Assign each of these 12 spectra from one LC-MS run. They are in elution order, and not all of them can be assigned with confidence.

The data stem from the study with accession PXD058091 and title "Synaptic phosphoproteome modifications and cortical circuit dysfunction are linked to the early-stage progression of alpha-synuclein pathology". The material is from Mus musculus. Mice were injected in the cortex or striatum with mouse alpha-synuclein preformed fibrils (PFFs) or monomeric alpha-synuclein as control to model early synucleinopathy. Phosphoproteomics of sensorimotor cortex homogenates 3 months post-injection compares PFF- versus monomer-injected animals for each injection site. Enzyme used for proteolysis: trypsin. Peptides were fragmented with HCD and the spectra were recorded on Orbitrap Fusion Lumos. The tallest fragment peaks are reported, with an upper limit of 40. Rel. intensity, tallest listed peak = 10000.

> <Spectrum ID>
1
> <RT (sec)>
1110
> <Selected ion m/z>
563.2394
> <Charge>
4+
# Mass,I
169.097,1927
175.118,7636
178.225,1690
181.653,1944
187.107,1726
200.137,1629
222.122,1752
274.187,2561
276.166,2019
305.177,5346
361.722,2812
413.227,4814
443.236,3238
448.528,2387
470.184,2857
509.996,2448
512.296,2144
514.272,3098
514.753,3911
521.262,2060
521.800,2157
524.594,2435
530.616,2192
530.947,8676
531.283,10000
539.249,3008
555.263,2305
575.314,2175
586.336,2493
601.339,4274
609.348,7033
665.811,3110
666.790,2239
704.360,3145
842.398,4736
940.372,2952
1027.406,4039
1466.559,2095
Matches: {"DGPGDDRHS[+79.9663]TKS[+79.9663]DLPVHTR": "40%", "DGPGDDRHST[+79.9663]KS[+79.9663]DLPVHTR": "30%", "DGPGDDRHS[+79.9663]T[+79.9663]KSDLPVHTR": "15%"}
Fragment ions for the first candidate: 175.118 = y1; 276.166 = y2; 305.177 = y5 2+; 361.722 = y6 2+; 413.227 = y3; 512.296 = y4; 609.348 = y5

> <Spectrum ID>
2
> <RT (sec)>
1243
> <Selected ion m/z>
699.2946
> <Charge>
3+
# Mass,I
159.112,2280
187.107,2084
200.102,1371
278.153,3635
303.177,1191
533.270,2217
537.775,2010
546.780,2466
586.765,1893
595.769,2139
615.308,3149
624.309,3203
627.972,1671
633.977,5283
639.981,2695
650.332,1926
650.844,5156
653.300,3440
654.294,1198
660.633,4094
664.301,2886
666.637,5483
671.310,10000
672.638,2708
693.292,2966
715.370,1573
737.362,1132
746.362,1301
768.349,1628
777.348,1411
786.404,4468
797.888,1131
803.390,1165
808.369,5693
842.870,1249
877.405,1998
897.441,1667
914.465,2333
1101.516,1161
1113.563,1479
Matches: {"ENRTST[+79.9663]PVRS[+79.9663]PGGSTMMK": "55%", "ENRTS[+79.9663]TPVRS[+79.9663]PGGSTMMK": "25%", "ENRT[+79.9663]STPVRS[+79.9663]PGGSTMMK": "10%"}
Fragment ions for the first candidate: 278.153 = y2; 595.769 = b10-H3PO4 2+; 615.308 = y12-H3PO4 2+; 654.294 = y6; 664.301 = y12 2+; 666.637 = precursor-H3PO4 3+; 671.310 = b6-H3PO4; 693.292 = b11 2+; 808.369 = y8

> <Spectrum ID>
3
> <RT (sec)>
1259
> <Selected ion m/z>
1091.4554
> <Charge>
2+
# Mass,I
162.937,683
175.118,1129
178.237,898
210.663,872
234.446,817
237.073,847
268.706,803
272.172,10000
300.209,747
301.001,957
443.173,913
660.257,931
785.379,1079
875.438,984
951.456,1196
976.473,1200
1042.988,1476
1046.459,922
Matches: {"MPTQSDEEKSPS[+79.9663]PTAEDPR": "65%", "MPTQSDEEKS[+79.9663]PSPTAEDPR": "20%", "something unlisted": "15%"}
Fragment ions for the first candidate: 175.118 = y1; 272.172 = y2; 660.257 = b6; 785.379 = y7; 951.456 = y9-H3PO4; 1046.459 = b9

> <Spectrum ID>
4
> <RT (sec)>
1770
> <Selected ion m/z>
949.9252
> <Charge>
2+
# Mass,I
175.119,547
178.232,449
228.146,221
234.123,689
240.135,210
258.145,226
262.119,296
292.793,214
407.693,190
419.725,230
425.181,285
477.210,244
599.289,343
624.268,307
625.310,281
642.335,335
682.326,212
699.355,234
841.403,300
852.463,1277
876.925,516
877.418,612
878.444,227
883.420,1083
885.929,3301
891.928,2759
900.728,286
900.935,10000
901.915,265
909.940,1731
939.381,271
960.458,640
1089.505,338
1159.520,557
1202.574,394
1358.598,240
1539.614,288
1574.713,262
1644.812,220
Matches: {"RASQSS[+79.9663]LESSSGPPC[+57.0215]IR": "35%", "RAS[+79.9663]QSSLESSSGPPC[+57.0215]IR": "25%", "RASQS[+79.9663]SLESSSGPPC[+57.0215]IR": "25%"}
Fragment ions for the first candidate: 175.119 = y1; 228.146 = b2; 599.289 = b6-H3PO4; 625.310 = y5-NH3; 642.335 = y5; 682.326 = y6-NH3; 699.355 = y6; 841.403 = b8-H3PO4; 900.935 = precursor-H3PO4 2+; 939.381 = b8; 960.458 = y9; 1089.505 = y10; 1159.520 = b12-H3PO4; 1202.574 = y11

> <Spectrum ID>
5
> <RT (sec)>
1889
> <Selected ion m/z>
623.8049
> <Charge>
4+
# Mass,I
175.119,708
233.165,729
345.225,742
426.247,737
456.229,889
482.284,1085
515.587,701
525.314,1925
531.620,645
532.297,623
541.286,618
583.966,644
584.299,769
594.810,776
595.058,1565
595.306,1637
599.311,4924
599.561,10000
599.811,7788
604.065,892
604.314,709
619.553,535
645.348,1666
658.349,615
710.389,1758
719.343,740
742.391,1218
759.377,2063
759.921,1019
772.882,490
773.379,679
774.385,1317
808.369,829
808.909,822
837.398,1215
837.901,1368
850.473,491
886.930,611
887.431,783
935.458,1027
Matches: {"RTVS[+79.9663]VPVEGRPHGEHEYHLGR": "70%", "RT[+79.9663]VSVPVEGRPHGEHEYHLGR": "30%"}
Fragment ions for the first candidate: 175.119 = y1; 345.225 = y3; 426.247 = b4-H3PO4; 456.229 = y7 2+; 482.284 = y4; 515.587 = y13 3+; 525.314 = b5-H3PO4; 532.297 = b10-H3PO4 2+; 599.311 = precursor-H3PO4 4+; 599.561 = precursor-H3PO4 4+ 13C; 599.811 = precursor-H3PO4 4+ 13C2; 619.553 = precursor-NH3 4+; 645.348 = y5; 742.391 = b14-H3PO4 2+; 772.882 = y13 2+; 773.379 = y13 2+ 13C; 774.385 = y6; 837.398 = y14 2+; 837.901 = y14 2+ 13C; 850.473 = b8-H3PO4; 886.930 = y15 2+; 887.431 = y15 2+ 13C; 935.458 = y16 2+

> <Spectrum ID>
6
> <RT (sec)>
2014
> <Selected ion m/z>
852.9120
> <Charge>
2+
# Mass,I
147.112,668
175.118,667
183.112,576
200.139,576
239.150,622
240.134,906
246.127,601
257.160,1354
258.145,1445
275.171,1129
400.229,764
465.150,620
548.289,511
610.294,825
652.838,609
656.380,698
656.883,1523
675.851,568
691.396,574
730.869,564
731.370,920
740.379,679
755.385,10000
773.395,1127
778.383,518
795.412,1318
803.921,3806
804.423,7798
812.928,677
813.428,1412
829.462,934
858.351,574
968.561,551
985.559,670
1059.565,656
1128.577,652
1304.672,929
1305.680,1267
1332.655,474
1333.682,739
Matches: {"[-17.0265]-QDS[+79.9663]PTKRPALC[+57.0215]IQK": "95%"}
Share of listed intensity explained: 30%
Fragment ions: 147.112 = y1; 257.160 = y2-H2O; 258.145 = y2-NH3; 275.171 = y2; 548.289 = y4; 610.294 = b11-H3PO4 2+; 656.380 = y11 2+; 730.869 = b13-H3PO4 2+; 731.370 = y12-NH3 2+; 778.383 = b7-H3PO4; 803.921 = precursor-H3PO4 2+; 829.462 = y7; 858.351 = b7-H2O; 985.559 = y8; 1059.565 = b10-H3PO4

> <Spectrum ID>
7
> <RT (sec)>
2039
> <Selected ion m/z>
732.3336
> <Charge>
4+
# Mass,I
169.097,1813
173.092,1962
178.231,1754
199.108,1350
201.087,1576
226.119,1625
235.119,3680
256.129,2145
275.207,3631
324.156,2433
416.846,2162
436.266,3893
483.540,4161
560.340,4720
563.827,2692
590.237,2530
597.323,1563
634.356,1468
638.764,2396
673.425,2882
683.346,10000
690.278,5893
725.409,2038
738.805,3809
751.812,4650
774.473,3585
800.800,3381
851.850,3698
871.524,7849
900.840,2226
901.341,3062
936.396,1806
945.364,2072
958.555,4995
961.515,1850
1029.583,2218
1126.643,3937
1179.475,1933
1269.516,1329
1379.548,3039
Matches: {"AEPHSEDDSRDAS[+79.9663]PPEPASPTIGLDKK": "60%", "AEPHS[+79.9663]EDDSRDASPPEPASPTIGLDKK": "15%", "AEPHSEDDS[+79.9663]RDASPPEPASPTIGLDKK": "15%"}
Fragment ions for the first candidate: 169.097 = int PA; 173.092 = a2; 199.108 = int PT; 201.087 = b2; 235.119 = int PH; 256.129 = int PAS; 275.207 = y2; 324.156 = int PPE; 436.266 = y8 2+; 560.340 = y5; 563.827 = y11 2+; 597.323 = int PTIGLD; 673.425 = y6; 690.278 = b13-H3PO4 2+; 738.805 = b14-H3PO4 2+; 774.473 = y7; 851.850 = b16-H3PO4 2+; 871.524 = y8; 900.840 = b16 2+; 901.341 = b16 2+ 13C; 958.555 = y9; 1126.643 = y11; 1379.548 = b13-H3PO4

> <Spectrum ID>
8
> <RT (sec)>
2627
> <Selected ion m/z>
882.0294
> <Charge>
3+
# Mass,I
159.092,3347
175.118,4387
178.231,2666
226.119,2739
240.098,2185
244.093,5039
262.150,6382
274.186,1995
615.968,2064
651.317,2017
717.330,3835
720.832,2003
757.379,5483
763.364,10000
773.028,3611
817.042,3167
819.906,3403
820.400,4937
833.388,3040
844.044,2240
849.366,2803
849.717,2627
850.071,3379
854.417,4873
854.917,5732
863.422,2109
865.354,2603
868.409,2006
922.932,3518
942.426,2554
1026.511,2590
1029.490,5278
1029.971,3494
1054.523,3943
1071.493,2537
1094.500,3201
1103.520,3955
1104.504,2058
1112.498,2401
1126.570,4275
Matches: {"DQFGS[+79.9663]SHS[+79.9663]LPEVQQHMREESR": "45%", "DQFGSS[+79.9663]HS[+79.9663]LPEVQQHMREESR": "25%", "DQFGS[+79.9663]S[+79.9663]HSLPEVQQHMREESR": "15%"}
Fragment ions for the first candidate: 175.118 = y1; 244.093 = b2; 262.150 = y2; 763.364 = y12 2+; 819.906 = y13 2+; 849.366 = precursor-H3PO4 3+; 854.417 = y14-H3PO4 2+; 854.917 = y14-H3PO4 2+ 13C

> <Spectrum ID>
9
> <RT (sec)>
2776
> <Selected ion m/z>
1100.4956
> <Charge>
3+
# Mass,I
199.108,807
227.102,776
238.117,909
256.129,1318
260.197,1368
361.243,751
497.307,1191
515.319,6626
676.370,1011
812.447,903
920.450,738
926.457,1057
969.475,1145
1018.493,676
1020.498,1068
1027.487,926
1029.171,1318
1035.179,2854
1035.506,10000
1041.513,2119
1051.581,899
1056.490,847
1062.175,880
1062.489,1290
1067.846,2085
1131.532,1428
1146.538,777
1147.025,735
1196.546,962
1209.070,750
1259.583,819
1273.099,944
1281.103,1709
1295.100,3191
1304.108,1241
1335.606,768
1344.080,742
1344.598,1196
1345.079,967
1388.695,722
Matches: no confident match

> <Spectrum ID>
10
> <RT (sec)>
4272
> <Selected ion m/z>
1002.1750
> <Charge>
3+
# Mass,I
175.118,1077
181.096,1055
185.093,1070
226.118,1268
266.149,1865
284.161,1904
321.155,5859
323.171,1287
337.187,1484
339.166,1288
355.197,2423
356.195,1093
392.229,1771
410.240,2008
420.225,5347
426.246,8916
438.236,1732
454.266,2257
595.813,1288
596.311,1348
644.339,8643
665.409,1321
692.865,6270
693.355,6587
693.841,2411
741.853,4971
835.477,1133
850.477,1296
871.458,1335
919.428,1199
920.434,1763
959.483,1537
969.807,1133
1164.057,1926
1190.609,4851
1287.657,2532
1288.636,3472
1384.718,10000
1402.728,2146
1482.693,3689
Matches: {"AVTTVTQSTPVPGPSVPPPEELQVS[+79.9663]PGPR": "60%", "something unlisted": "40%"}
Fragment ions: 175.118 = y1; 185.093 = int PS; 266.149 = int PSV-H2O; 284.161 = int PSV; 339.166 = int PGPS; 355.197 = b4-H2O; 426.246 = y4; 438.236 = int PGPSV; 454.266 = b5-H2O; 595.813 = y11-H3PO4 2+; 596.311 = y11-H3PO4 2+ 13C; 644.339 = y12-H3PO4 2+; 692.865 = y13-H3PO4 2+; 741.853 = y13 2+; 835.477 = y8-H3PO4; 871.458 = b9-H2O; 1190.609 = y11-H3PO4; 1287.657 = y12-H3PO4; 1384.718 = y13-H3PO4; 1482.693 = y13

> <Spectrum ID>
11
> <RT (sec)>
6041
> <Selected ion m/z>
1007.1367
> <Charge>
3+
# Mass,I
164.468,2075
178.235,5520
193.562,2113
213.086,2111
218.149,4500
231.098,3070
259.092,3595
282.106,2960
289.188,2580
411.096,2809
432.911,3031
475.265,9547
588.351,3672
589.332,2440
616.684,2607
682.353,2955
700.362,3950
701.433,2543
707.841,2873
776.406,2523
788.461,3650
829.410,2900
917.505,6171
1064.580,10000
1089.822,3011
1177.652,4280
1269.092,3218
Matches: {"VGAGSQTVETGS[+79.9663]ETEEEAIFESLIWAAK": "45%", "VGAGSQTVETGSET[+79.9663]EEEAIFESLIWAAK": "30%", "VGAGSQTVET[+79.9663]GSETEEEAIFESLIWAAK": "10%", "something unlisted": "15%"}
Fragment ions for the first candidate: 213.086 = int ET-H2O; 218.149 = y2; 231.098 = int ET; 259.092 = int EE; 289.188 = y3; 475.265 = y4; 588.351 = y5; 589.332 = y10 2+; 682.353 = b8-H2O; 700.362 = b8; 701.433 = y6; 788.461 = y7; 829.410 = b9; 917.505 = y8; 1064.580 = y9; 1177.652 = y10

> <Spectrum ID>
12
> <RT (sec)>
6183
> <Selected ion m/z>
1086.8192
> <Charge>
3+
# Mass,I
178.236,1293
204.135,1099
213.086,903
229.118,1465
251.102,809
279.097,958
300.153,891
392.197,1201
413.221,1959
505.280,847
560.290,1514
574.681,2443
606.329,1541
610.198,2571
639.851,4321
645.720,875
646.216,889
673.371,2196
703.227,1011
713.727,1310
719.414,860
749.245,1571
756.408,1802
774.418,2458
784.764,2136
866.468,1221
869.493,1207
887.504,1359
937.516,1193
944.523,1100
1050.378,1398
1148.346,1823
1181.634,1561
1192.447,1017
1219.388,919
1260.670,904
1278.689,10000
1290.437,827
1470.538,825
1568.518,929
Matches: {"YDPDSGHDS[+79.9663]GAEDAAVEALPPFAFLTIGMGK": "45%", "YDPDS[+79.9663]GHDSGAEDAAVEALPPFAFLTIGMGK": "45%"}
Fragment ions for the first candidate: 204.135 = y2; 213.086 = int DP; 229.118 = int VE; 251.102 = a2; 279.097 = b2; 300.153 = int AVE; 392.197 = y4; 413.221 = int PPFA; 505.280 = y5; 560.290 = int PPFAF; 606.329 = y6; 639.851 = y12 2+; 673.371 = int PPFAFL; 713.727 = b13 2+; 719.414 = y7; 749.245 = b14 2+; 784.764 = b15 2+; 937.516 = y9; 1181.634 = y11; 1260.670 = y12-H2O; 1278.689 = y12; 1470.538 = b15-H3PO4; 1568.518 = b15